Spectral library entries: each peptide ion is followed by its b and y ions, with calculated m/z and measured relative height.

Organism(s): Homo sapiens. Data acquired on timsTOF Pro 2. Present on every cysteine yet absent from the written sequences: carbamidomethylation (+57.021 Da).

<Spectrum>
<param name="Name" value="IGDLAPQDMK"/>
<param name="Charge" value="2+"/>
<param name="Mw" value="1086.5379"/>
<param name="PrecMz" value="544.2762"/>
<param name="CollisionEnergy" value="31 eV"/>
<mz>278.15 286.14 393.18 470.26 521.24 618.29 689.33 802.41 917.44 974.46</mz>
<intensity>158 281 122 249 317 1000 317 213 186 543</intensity>
<label>"y2" "b3" "y3" "b5" "y4" "y5" "y6" "y7" "y8" "y9"</label>
</Spectrum>

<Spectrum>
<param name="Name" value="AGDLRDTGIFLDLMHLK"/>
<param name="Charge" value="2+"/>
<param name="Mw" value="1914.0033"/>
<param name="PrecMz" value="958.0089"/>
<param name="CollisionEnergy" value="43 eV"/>
<mz>357.18 397.26 641.38 756.41 786.37 1016.56 1129.64 1287.71 1518.76</mz>
<intensity>1000 488 558 604 465 837 512 302 256</intensity>
<label>"b4" "y3" "y5" "y6" "b8" "y8" "y9" "y11" "b14"</label>
</Spectrum>

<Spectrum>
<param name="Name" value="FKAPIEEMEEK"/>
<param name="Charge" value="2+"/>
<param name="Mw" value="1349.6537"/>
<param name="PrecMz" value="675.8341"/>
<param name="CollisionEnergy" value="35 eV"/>
<mz>405.20 794.32 1004.46 1075.50 1075.51</mz>
<intensity>512 1000 582 302 233</intensity>
<label>"y3" "y6" "y8" "y9" "b9"</label>
</Spectrum>

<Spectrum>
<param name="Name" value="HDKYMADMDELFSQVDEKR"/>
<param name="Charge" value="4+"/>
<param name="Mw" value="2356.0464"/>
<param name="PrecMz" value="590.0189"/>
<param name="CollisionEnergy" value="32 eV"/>
<mz>303.21 432.26 544.25 547.28 618.74 625.82 646.35 675.28 675.29 746.33 748.86 774.41 861.44 1008.51</mz>
<intensity>972 479 366 676 958 155 296 1000 282 549 380 338 887 493</intensity>
<label>"y2" "y3" "b4" "y4" "b10 2+" "y10 2+" "y5" "b11 2+" "b5" "b6" "y12 2+" "y6" "y7" "y8"</label>
</Spectrum>

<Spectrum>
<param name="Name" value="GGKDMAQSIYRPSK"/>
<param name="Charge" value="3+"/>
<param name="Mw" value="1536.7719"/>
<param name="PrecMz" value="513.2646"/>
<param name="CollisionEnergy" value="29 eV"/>
<mz>243.15 331.20 425.74 489.21 648.32 650.36 740.88 763.45 850.48</mz>
<intensity>406 892 838 635 1000 514 297 635 554</intensity>
<label>"b3" "y3" "y7 2+" "b5" "y11 2+" "y5" "y13 2+" "y6" "y7"</label>
</Spectrum>

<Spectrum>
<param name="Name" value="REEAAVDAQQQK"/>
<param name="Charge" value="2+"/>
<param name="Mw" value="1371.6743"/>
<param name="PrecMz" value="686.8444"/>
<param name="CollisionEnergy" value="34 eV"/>
<mz>275.17 286.15 403.23 415.19 486.23 531.29 557.27 602.33 656.34 717.35 771.36 816.42 842.40 958.50 970.46 1098.52 1226.58</mz>
<intensity>644 356 673 465 624 356 564 782 257 208 901 465 852 733 1000 416 129</intensity>
<label>"y2" "b2" "y3" "b3" "b4" "y4" "b5" "y5" "b6" "y6" "b7" "y7" "b8" "y9" "b9" "b10" "b11"</label>
</Spectrum>

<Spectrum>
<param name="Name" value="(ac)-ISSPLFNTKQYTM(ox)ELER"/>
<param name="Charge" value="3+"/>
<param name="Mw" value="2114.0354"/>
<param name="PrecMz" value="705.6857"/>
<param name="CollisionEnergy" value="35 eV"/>
<mz>243.13 540.30 607.30 657.82 788.38 801.41 1213.59 1314.64</mz>
<intensity>534 466 705 580 659 136 1000 523</intensity>
<label>"b2" "b5" "y9 2+" "y10 2+" "y12 2+" "b7" "y9" "y10"</label>
</Spectrum>

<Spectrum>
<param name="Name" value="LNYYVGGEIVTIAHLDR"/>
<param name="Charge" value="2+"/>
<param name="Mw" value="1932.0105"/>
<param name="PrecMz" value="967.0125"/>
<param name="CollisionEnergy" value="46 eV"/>
<mz>391.20 403.23 540.29 554.26 611.33 653.33 710.35 724.41 767.37 825.46 896.41 924.53 1037.61 1108.57 1166.65 1223.67 1280.70 1379.76 1542.83</mz>
<intensity>907 454 1000 481 407 435 657 102 398 667 343 333 556 315 333 343 639 481 194</intensity>
<label>"b3" "y3" "y4" "b4" "y5" "b5" "b6" "y6" "b7" "y7" "b8" "y8" "y9" "b10" "y10" "y11" "y12" "y13" "y14"</label>
</Spectrum>